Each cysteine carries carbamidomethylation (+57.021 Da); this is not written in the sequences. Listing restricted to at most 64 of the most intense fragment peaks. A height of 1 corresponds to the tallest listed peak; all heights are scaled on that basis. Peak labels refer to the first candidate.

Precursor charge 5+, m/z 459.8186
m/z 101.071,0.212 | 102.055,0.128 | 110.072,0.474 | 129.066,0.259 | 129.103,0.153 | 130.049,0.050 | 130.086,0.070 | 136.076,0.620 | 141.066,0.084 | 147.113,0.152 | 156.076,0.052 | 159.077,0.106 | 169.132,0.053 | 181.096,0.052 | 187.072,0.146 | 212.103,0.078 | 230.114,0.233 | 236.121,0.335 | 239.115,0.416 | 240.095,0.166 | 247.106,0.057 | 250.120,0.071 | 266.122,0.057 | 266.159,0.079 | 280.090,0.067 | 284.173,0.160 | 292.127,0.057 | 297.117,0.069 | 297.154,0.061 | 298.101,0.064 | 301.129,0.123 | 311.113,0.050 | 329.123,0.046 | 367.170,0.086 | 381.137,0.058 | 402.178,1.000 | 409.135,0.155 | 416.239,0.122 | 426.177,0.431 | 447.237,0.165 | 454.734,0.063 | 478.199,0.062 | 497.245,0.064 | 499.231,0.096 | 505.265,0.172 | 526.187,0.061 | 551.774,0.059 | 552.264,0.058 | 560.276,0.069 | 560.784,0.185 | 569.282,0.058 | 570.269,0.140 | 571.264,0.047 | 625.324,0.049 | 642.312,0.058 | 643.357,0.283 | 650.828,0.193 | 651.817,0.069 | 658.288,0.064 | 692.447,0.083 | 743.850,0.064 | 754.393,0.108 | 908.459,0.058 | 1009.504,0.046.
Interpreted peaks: no ion series assigned
Candidate sequences: none found

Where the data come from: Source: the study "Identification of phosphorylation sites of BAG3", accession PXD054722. The sample was sourced from Homo sapiens. Sample conditions: strain: HEK293; material: cells; genotype: BAG3-FLAG + CaMKIIδ(D-S)-Myc overexpression; extract: anti-FLAG immunoprecipitate, BAG3 gel band, trypsin digest. Digestion of the proteins employed trypsin. Acquisition details: instrument Q Exactive, fragmentation HCD.